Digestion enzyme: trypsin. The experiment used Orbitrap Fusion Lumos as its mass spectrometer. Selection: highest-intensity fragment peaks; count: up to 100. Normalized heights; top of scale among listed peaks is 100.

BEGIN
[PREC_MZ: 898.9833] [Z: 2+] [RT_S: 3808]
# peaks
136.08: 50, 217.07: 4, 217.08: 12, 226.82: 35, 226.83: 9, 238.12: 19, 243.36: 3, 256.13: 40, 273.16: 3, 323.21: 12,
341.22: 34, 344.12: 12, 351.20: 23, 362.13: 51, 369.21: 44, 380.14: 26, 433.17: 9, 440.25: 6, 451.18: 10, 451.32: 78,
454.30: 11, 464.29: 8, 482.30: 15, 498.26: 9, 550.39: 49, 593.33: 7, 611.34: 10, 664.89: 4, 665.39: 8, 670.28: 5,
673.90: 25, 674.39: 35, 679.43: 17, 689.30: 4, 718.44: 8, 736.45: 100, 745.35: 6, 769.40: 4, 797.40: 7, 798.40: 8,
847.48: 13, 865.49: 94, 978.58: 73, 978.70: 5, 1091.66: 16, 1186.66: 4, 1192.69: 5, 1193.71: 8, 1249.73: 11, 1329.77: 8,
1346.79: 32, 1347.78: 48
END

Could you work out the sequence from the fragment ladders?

At charge 2+, a precursor m/z of 898.9833 gives a neutral mass of 1795.952 Da.

y ladder, starting at 19.018 for water plus a proton, read from the C-terminus:
y1 451.32: +432.30 = K(+304.21)
y2 550.39: +99.07 = V
y3 679.43: +129.04 = E
y4 736.45: +57.02 = G
y5 865.49: +129.04 = E
y6 978.58: +113.09 = L/I
y7 1091.66: +113.08 = L/I
y9 1249.73: +158.07 = a gap that fits A + S, or G + T (order open)
y10 1346.79: +97.06 = P
Remainder from the last y ion to MH+: 450.17 = residues left unassigned

b series | from N-terminus | start H+ (1.007):
b2 217.08: +216.07 = a gap that fits D + T, or E + S (order open)
b3 380.14: +163.06 = Y
b4 451.18: +71.04 = A

These singly charged ions give only part of the sequence: <gap 216.07>YAP<gap 158.07>LLEGEVK[TMTpro]. L = Leu or Ile.

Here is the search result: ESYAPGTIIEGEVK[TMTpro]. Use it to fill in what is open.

216.07 Da is ES, whose residues add up to 216.075.
158.07 Da is GT, whose residues add up to 158.069.
Peptide mass: 1795.953 Da (calculated).

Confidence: near certain
Assignments: {"y(4)": 736.45, "y(5)": 865.49, "y(1)": 451.32, "y(6)": 978.58, "b(3)-H2O": 362.13, "immonium Y": 136.08, "y(2)": 550.39, "y(10) 13C": 1347.78, "PGTI internal": 369.21, "PGT internal": 256.13, "y(10)++ 13C": 674.39, "y(10)": 1346.79, "b(3)": 380.14, "y(10)++": 673.90, "PGT-H2O internal": 238.12, "y(3)": 679.43, "y(7)": 1091.66, "PGTII internal": 482.30, "y(5)-H2O": 847.48, "b(2)": 217.08, "y(9)": 1249.73, "b(4)": 451.18, "PGTIIE internal": 611.34, "b(4)-H2O": 433.17, "y(4)-H2O": 718.44, "y(10)-H2O++": 664.89}